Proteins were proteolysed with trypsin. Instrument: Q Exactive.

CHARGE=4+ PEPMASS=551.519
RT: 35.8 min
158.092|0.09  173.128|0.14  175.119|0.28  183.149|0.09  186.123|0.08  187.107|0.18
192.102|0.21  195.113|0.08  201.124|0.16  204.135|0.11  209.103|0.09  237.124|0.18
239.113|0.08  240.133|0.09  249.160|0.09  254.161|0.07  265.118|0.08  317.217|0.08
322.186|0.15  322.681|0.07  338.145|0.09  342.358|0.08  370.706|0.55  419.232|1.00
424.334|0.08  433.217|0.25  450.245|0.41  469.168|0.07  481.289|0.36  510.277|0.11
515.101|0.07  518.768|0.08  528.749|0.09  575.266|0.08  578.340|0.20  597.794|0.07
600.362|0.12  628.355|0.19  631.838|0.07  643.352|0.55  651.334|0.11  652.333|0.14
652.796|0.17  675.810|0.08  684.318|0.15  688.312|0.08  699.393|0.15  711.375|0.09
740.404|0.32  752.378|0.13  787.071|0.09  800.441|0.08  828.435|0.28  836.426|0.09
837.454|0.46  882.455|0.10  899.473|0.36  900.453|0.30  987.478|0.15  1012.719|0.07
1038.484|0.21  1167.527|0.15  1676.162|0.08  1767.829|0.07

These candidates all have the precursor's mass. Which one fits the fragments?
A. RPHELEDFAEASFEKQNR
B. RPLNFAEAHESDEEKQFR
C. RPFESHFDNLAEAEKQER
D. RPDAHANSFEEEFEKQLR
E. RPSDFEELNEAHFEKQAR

Option B: RPLNFAEAHESDEEKQFR. Matched b and y ions by option: 2 for A, 17 for B, 2 for C, 2 for D and 2 for E.

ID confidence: very strong
Explained peaks:
| m/z | ion |
|---|---|
| 175.119 | y1 |
| 322.186 | y2 |
| 450.245 | y3 |
| 578.340 | y4 |
| 836.426 | y6 |
| 1038.484 | y8 |
| 1167.527 | y9 |
| 652.796 | y10++ |
| 688.312 | y11++ |
| 254.161 | b2 |
| 481.289 | b4 |
| 628.355 | b5 |
| 699.393 | b6 |
| 828.435 | b7 |
| 899.473 | b8 |
| 518.768 | b9++ |
| 684.318 | b12++ |
| 158.092 | y1-NH3 |
| 433.217 | y3-NH3 |
| 575.266 | y9-H2O++ |
| 675.810 | b12-NH3++ |
| 600.362 | a5 |
| 800.441 | a7 |
| 338.145 | int. EAH |
| 469.168 | int. HESD |